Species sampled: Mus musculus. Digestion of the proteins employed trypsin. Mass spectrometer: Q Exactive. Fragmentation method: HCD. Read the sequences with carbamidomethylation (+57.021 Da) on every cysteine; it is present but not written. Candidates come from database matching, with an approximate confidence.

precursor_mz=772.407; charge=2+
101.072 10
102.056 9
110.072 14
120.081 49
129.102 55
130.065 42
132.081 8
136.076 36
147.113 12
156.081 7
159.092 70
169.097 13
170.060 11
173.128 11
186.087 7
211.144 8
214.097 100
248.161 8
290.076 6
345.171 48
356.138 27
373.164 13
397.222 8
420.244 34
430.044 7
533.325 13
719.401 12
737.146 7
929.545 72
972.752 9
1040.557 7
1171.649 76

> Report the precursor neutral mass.
1542.799 Da, from (m/z − 1.00728) × 2.

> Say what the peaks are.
{"147.113": "y1 +K", "248.161": "y2 +T", "420.244": "y4 +TA", "533.325": "y5 +I", "719.401": "y6 +W", "929.545": "y8 +PL", "1171.649": "y11 +GGQ", "373.164": "b2 +WW", "129.102": "y1-H2O", "345.171": "a2", "186.087": "int GQ", "211.144": "int PL", "397.222": "int PLW", "101.072": "immonium Q", "159.092": "immonium W"}

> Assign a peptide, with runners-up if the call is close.
WWGGQPLWITATK
P(correct): 99%

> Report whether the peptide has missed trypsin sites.
Zero.

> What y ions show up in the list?
y1, y2, y4, y5, y6, y8 and y11.